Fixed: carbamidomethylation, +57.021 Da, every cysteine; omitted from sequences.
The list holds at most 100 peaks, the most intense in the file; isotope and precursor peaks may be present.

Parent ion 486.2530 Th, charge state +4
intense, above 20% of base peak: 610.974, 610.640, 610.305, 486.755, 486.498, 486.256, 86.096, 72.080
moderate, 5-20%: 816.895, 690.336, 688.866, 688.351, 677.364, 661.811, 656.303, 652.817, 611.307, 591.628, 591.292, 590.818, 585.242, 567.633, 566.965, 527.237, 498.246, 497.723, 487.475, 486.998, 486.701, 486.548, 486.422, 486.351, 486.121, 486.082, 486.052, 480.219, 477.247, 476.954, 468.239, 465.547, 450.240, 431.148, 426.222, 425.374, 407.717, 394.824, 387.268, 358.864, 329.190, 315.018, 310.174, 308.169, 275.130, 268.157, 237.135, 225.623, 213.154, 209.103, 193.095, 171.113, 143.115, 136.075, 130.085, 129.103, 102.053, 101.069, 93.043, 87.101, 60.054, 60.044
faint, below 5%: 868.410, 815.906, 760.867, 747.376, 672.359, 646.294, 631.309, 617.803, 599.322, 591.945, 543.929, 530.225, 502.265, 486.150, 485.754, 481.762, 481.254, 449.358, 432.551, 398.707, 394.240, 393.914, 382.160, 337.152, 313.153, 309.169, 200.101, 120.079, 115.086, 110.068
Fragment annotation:
  310.174 y2 +YK
  468.239 y4 +SA
  868.410 y8
  661.811 y12 2+
  690.336 y13 2+ +G
  498.246 y14 3+ +L
  543.929 y15 3+ +H
  591.292 y17 3+ +AA
  610.305 y18 3+ +G
  171.113 b2 +LG
  450.240 b5 +AAH
  225.623 b5 2+
  358.864 b11 3+
  652.817 b13 2+ +DD
  688.351 b14 2+ +A
  816.895 b17 2+ +VSA
  129.103 y1-H2O
  130.085 y1-NH3
  143.115 a2
  200.101 internal GAA
  209.103 internal AH
  308.169 internal HLG
  60.044 Imm-S
  72.080 Imm-V
  86.096 Imm-L/I
  110.068 Imm-H
  120.079 Imm-F
  136.075 Imm-Y
  87.101 Imm-L/I isotope
  591.628 y17 3+ isotope
  610.640 y18 3+ isotope
  610.974 y18 3+ 2nd isotope
  611.307 y18 3+ 3rd isotope
Shortlist:
1. LGAAHLGLGHFDDAVSAYK - 0.99
Formula: C88H132N24O26 | Calculated mass: 1940.9745 Da | Share of listed intensity explained: 50% | Bonds covered: 11 of 18 | Protein: Heat shock protein STI (L484_019004, W9R4M6) | Position in protein: 76-94 | Observed mass: 1940.983 Da | Order not fixed by the main ion series: L8-F11, S16-A17, Y18-K19

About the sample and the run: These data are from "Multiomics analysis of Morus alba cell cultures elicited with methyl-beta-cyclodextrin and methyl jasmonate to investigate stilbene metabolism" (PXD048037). The origin of the sample is Morus alba. Sample conditions: material: suspension culture cells; extract: total protein, phenol extraction, tryptic digest; time: 72 h. Proteolytic enzyme: trypsin. Fragment spectra were generated by CID and measured on 6550 iFunnel Q-TOF LC/MS.